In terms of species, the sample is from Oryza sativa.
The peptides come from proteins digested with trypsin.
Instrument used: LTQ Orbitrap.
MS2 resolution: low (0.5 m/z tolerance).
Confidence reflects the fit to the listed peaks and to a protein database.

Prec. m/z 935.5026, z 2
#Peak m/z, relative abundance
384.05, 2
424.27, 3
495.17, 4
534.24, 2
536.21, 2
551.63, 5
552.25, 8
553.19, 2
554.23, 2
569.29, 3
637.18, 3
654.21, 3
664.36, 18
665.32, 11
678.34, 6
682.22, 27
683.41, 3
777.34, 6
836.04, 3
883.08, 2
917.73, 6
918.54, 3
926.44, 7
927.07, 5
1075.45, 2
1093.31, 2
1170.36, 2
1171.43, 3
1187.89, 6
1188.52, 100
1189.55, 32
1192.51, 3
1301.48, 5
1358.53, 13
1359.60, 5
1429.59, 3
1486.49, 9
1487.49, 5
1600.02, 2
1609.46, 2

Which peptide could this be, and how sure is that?
QAALGAGIPNTVVC[Carbamidomethyl]SAVNK
Match confidence: 99%

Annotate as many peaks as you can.
y11 at 1188.52, y11 13C at 1189.55, b8 at 682.22, b8-H2O at 664.36, y13 at 1358.53, y15 at 1486.49, b7-NH3 at 552.25, precursor-H2O++ at 926.44, y7 at 777.34, y6 at 678.34, y15 13C at 1487.49, y12 at 1301.48, y13 13C at 1359.60, b6-NH3 at 495.17, y11-NH3 at 1171.43, a8 at 654.21, b5-NH3 at 424.27, y14 at 1429.59, y17++ at 836.04, b8 13C at 683.41, b7 at 569.29, b13 at 1192.51, b4 at 384.05, b7-NH3 13C at 553.19, b12-H2O at 1075.45, b12 at 1093.31, y11-H2O at 1170.36

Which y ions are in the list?
y6, y7, y11, y12, y13, y14, y15 and y17.

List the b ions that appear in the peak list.
b4, b7, b8, b12 and b13.

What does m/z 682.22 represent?
Ion: b8. m/z: 682.22. Corresponds to the first 8 residues (QAALGAGI), charge 1+.